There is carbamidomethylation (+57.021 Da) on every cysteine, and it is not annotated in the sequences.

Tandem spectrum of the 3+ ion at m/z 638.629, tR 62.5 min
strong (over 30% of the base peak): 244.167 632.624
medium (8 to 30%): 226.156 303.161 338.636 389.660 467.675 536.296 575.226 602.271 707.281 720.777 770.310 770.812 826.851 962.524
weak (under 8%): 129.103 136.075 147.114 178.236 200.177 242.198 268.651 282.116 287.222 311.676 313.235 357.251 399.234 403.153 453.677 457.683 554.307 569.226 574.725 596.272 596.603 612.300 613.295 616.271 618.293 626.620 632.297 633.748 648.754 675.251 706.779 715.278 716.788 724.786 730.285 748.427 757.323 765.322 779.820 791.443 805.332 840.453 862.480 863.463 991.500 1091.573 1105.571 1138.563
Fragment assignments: 147.114 y1 | 244.167 y2 | 357.251 y3 | 748.427 y6 | 863.463 y7 | 962.524 y8 | 399.234 b3 | 536.296 b4 | 268.651 b4++ | 129.103 y1-H2O | 226.156 y2-H2O | 303.161 b5-H2O++ | 467.675 b7-H2O++ | 574.725 b9-H2O++ | 720.777 b11-H2O++ | 770.310 b12-H2O++ | 826.851 b13-H2O++ | 242.198 a2 | 632.624 precursor-H2O+++ | 136.075 immonium Y | 770.812 b12-H2O++ iso1
Peptide call: RIEHSFEVDEYVLPK with an iron(III) ion in place of three protons (+52.911 Da); the site is not settled
Confidence: highly likely, 90%

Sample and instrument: Protease for the digest: trypsin. These are HCD spectra acquired on Orbitrap Fusion Lumos.